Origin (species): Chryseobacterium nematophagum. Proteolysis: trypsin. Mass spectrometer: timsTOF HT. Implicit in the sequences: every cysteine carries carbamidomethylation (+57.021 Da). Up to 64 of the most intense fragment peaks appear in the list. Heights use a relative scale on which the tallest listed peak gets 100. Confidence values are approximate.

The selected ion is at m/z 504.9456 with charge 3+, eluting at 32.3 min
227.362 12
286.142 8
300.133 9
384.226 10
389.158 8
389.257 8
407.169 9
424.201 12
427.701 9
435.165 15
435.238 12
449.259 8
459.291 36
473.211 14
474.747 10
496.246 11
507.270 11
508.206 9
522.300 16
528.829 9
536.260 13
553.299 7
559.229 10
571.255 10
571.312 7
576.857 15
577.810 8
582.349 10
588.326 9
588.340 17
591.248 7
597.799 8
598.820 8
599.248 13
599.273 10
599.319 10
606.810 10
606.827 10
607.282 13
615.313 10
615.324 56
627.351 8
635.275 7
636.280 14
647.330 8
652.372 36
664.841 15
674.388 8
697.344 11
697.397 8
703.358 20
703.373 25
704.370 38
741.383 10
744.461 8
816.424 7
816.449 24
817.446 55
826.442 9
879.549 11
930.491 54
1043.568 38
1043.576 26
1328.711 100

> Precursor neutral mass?
Multiplying (m/z − 1.00728) by 3 gives a neutral mass of 1511.815 Da.

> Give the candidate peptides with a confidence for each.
{"ALVGELNIN[Deamidated]ESKPK": "firm"}

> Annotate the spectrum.
int(VGE)	286.142
y4	459.291
y9^2	522.300
y5-NH3	571.312
y10-H2O^2	577.810
y5	588.340
y11-NH3^2	606.810
y11^2	615.324
b7	697.397
y6	703.358
y7	816.449
y8	930.491
y9	1043.576
y12	1328.711

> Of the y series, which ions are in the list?
y4, y5, y6, y7, y8, y9, y11 and y12.

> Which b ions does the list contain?
b7.

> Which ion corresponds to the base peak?
The signal at m/z 1328.711 corresponds to y12, namely the last 12 residues (VGELNINESKPK), charge 1+.